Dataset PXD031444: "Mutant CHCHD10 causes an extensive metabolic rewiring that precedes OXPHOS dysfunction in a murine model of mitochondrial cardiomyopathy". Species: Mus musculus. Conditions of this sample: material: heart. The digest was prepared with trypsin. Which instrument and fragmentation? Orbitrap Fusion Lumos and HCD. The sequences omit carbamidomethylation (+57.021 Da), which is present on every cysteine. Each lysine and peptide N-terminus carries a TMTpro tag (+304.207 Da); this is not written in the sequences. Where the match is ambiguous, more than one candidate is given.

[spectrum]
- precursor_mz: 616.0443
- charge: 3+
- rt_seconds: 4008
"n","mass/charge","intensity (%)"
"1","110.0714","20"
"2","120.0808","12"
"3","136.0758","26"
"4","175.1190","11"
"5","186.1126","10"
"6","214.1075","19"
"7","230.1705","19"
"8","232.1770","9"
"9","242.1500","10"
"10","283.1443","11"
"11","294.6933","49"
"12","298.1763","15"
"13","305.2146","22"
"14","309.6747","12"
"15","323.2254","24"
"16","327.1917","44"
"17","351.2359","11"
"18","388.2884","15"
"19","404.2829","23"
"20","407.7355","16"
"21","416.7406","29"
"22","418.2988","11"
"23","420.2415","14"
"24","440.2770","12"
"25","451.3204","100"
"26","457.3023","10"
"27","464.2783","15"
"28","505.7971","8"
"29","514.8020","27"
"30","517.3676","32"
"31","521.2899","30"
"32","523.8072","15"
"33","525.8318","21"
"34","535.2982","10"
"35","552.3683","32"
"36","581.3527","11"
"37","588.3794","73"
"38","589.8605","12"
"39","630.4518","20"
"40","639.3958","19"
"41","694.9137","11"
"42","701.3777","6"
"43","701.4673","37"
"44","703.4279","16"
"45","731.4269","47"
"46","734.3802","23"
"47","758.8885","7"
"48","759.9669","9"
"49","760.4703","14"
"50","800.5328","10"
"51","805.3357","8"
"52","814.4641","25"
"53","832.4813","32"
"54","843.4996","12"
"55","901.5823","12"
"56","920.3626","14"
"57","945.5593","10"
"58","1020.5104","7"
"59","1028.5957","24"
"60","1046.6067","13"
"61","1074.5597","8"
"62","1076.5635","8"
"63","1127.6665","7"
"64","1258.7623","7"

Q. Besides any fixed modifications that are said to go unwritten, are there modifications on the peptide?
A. No, none.

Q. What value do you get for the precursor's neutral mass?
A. 1845.111 Da, which is the difference m/z − 1.00728 multiplied by 3.

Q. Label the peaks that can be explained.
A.
451.3204	y1 +K
588.3794	y2 +H
294.6933	y2++
701.4673	y3 +L
351.2359	y3++
800.5328	y4 +V
901.5823	y5 +T
420.2415	b1 +D
521.2899	b2 +T
731.4269	b4 +PL
832.4813	b5 +T
945.5593	b6 +L
1046.6067	b7 +T
1258.7623	b9 +VL
814.4641	b5-H2O
1028.5957	b7-H2O
1127.6665	b8-H2O
703.4279	a4
110.0714	imm. H
305.2146	tag ion

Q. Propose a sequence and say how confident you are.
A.
#1 DTPLTLTVLHK | 0.90